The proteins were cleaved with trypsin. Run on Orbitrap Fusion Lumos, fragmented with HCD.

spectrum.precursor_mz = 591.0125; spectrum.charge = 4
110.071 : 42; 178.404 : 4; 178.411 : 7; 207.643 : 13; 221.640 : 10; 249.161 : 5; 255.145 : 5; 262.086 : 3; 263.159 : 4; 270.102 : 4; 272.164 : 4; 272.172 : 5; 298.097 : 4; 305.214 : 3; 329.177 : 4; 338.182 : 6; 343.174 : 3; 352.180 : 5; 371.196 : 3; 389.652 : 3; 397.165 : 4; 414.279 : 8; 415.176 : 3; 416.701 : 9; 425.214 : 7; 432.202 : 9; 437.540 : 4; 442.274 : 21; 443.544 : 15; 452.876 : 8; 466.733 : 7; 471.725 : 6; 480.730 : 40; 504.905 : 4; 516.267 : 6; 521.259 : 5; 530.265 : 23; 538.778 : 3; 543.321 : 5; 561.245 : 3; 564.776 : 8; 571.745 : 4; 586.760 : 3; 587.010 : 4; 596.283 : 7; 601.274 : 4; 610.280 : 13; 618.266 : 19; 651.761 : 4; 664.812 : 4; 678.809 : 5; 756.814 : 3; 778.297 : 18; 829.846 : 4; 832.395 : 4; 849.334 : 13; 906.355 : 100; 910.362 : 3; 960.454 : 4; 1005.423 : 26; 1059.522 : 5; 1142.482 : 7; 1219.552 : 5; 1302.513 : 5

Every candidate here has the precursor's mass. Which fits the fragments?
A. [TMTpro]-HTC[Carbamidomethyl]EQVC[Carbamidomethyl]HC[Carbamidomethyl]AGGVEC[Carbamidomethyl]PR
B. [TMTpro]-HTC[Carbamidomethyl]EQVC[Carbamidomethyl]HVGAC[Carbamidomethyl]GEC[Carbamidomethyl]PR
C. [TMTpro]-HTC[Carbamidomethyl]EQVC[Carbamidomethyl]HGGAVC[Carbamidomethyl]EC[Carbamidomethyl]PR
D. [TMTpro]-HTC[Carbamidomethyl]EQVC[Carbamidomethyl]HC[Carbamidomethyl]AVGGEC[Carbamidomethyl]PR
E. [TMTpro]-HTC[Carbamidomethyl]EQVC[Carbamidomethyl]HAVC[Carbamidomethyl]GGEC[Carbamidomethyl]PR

Select B ([TMTpro]-HTC[Carbamidomethyl]EQVC[Carbamidomethyl]HVGAC[Carbamidomethyl]GEC[Carbamidomethyl]PR). Matched ions (b and y): 24 for A, 30 for B, 24 for C, 25 for D and 25 for E.

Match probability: 99%
Explained peaks:
110.07,immonium H
221.64,b1++
255.15,y2-NH3+
262.09,int TC[Carbamidomethyl]
263.16,b2-H2O++
270.10,int C[Carbamidomethyl]H-CO
272.16,b2++
272.17,y2+
298.10,int C[Carbamidomethyl]H
305.21,intact tag
343.17,b3-H2O++
352.18,b3++
389.65,y6++
397.17,int VC[Carbamidomethyl]H
414.28,a1+
415.18,y3-NH3+
416.70,b4++
432.20,y3+
442.27,b1+
452.88,b8+++
471.73,b5-H2O++
480.73,b5++
504.91,b10+++
521.26,b6-H2O++
530.27,b6++
543.32,b2+
561.25,y4+
571.75,y10++
586.76,p-NH3++++
587.01,p-NH3++++ 13C
601.27,b7-H2O++
610.28,b7++
618.27,y5+
651.76,y11++
678.81,b8++
756.81,y13-NH3++
778.30,y6+
829.85,y14++
832.40,b4+
849.33,y7+
906.36,y8+
960.45,b5+
1005.42,y9+
1059.52,b6+
1142.48,y10+
1219.55,b7+
1302.51,y11+